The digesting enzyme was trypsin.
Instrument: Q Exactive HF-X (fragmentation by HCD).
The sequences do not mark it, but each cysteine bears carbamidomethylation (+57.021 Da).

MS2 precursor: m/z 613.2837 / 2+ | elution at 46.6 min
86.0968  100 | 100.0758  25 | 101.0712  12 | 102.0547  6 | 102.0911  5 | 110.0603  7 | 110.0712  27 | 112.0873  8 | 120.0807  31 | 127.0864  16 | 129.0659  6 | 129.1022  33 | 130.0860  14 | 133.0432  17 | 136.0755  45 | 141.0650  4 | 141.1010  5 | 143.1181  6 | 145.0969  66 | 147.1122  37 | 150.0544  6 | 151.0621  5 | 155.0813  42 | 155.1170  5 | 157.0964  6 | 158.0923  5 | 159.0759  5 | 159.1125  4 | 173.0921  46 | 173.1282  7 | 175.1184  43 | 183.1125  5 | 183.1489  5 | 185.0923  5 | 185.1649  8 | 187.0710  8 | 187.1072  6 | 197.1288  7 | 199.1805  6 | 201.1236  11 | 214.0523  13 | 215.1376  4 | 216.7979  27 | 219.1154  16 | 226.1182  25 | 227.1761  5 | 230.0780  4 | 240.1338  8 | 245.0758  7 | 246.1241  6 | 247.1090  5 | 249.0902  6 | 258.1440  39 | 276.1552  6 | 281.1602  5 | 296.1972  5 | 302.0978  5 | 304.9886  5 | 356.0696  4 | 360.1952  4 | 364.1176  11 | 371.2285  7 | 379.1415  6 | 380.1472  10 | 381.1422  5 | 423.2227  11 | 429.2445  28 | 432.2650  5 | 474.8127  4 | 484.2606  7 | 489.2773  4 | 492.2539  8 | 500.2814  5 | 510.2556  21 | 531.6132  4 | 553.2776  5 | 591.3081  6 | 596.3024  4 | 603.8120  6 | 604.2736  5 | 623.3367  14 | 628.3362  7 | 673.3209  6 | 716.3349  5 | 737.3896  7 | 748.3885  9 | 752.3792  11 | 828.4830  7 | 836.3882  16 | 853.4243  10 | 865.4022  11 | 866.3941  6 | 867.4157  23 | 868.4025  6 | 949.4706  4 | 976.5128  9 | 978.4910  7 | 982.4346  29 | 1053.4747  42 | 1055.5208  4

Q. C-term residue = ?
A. Lysine, K.

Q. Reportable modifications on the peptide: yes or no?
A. None.

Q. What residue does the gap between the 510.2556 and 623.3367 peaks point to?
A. The two peaks differ by 113.0811; this matches leucine or isoleucine (L/I), residue mass 113.0841.

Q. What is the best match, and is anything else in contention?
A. ATADDELSFEK
Conf.: secure, 99%

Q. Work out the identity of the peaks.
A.
  147.1122 y1
  276.1552 y2
  423.2227 y3
  510.2556 y4
  623.3367 y5
  752.3792 y6
  867.4157 y7
  982.4346 y8
  1053.4747 y9
  173.0921 b2
  129.1022 y1-H2O
  130.0860 y1-NH3
  258.1440 y2-H2O
  155.0813 b2-H2O
  226.1182 b3-H2O
  145.0969 a2
  604.2736 p-H2O(2+)
  159.0759 internal AD-CO
  173.1282 internal LS-CO
  183.1125 internal LS-H2O
  187.0710 internal AD
  201.1236 internal LS
  245.0758 internal DE
  302.0978 internal ADD
  86.0968 immonium L/I
  102.0547 immonium E
  120.0807 immonium F

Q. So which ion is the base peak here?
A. The peak at m/z 86.0968 is assigned to immonium L/I, which represents the immonium ion of leucine or isoleucine.

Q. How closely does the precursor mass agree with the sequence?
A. Taking 613.2828 as the calculated m/z, the error equals +1.5 ppm.

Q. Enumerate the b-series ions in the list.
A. b2.